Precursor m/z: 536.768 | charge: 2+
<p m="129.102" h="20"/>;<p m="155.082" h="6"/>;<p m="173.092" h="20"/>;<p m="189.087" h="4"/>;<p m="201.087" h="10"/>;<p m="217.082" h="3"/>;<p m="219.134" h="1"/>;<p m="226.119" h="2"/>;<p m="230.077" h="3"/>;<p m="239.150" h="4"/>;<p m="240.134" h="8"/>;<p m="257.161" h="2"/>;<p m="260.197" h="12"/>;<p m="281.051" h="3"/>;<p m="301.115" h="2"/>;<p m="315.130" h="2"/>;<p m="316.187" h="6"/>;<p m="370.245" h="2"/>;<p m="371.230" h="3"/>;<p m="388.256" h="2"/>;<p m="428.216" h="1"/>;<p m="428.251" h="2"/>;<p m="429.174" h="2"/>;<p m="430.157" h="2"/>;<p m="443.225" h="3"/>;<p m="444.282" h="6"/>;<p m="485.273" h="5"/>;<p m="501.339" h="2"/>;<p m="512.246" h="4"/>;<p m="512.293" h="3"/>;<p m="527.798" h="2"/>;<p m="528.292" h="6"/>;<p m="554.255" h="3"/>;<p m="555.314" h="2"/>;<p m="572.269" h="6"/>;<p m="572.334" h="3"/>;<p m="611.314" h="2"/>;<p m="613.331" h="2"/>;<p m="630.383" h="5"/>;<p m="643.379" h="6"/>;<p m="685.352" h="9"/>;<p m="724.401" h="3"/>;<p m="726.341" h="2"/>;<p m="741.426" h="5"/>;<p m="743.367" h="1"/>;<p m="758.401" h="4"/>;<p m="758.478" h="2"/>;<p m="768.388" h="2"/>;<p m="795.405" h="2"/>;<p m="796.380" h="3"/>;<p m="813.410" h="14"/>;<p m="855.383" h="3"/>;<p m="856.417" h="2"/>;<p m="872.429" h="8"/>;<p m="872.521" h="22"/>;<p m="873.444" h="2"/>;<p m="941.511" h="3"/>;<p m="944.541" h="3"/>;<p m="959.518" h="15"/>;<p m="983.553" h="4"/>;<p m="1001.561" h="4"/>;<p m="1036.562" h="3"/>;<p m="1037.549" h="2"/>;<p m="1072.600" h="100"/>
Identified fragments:
219.134	y(2) +SL
316.187	y(3) +P
444.282	y(4) +K
643.379	y(6) +AQ
758.401	y(7) +D
201.087	b(2) +AE
315.130	b(3) +N
430.157	b(4) +D
555.314	y(5)-NH3
428.216	y(8)-NH3(2+)
173.092	a(2)
Interpretation: AENDAQKPSL
Probability correct: 0.99
Mods: none
Formula: C44H73N13O18
Theoretical neutral mass: 1071.5197 Da
Bonds covered: 6 of 9
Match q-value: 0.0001
Source protein: ATP-binding cassette sub-family C member 4 (ABCC4, O15439)
Location: 71-80
Protein's organism: Homo sapiens
Observed mass: 1071.521 Da
Order not shown by the fragments: A1-E2, A5-Q6, S9-L10
Probable co-eluting peptide: AENKEIQKL, 2+, precursor 536.80. Ions: y(2) 260.197, y(3) 388.256, b(4) 443.225, y(4) 501.339, b(5) 572.269, y(5) 630.383, b(6) 685.352, y(6) 758.478, b(7) 813.410, y(7) 872.521, b(8) 941.511, y(8) 1001.561

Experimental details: Biological source: Homo sapiens. Sample conditions: material: primary tumor tissue (sigmoid colon); clinical group: colon adenocarcinoma; extract: HLA class I peptides (W6/32 immunoprecipitation). The peptides under study were measured in the absence of a protease digestion step. Analysis was carried out on Orbitrap Ascend.